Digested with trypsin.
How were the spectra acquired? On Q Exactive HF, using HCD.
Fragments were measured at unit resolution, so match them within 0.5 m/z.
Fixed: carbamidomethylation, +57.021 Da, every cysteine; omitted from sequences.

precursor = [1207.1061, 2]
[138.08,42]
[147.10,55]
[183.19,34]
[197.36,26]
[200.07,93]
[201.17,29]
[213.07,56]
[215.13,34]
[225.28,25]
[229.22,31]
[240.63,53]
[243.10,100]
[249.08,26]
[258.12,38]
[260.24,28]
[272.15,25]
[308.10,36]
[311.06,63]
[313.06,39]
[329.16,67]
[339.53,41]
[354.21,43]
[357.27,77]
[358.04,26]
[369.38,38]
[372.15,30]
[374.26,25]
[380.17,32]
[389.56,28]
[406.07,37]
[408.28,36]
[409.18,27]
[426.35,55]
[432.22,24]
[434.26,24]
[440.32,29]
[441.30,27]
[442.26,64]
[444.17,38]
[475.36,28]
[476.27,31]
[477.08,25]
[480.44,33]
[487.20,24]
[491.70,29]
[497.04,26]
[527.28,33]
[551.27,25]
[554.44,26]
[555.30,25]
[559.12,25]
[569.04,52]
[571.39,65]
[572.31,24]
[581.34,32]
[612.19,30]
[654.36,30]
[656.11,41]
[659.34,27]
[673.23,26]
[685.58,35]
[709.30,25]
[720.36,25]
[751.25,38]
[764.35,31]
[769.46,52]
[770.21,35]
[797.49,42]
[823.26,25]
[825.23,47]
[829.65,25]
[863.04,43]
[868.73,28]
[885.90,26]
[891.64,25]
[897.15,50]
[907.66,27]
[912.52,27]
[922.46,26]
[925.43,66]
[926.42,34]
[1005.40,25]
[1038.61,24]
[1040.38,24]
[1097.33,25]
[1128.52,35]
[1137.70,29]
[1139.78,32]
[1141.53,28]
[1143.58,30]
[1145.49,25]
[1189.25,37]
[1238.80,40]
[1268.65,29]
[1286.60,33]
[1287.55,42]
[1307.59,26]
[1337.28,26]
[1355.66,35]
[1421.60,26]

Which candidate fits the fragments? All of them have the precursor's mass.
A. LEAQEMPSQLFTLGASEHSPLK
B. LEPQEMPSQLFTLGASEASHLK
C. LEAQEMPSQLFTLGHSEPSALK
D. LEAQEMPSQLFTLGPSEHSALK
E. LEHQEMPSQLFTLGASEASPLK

(A)
Matched b and y ions stand at 17 for A, 8 for B, 13 for C, 14 for D and 8 for E.

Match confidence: near certain, 99%
Fragment assignments:
b2: 243.10
y3: 357.27
y9: 925.43
b5: 571.39
b4: 442.26
y1: 147.10
y7: 797.49
y4: 444.17
a2: 215.13
y9 M+1: 926.42
y12: 1286.60
y11: 1139.78
y5: 581.34
y14²⁺: 764.35
y12-H2O: 1268.65
y2: 260.24
b5-NH3: 554.44
b2-H2O: 225.28
b5 M+1: 572.31
y10: 1038.61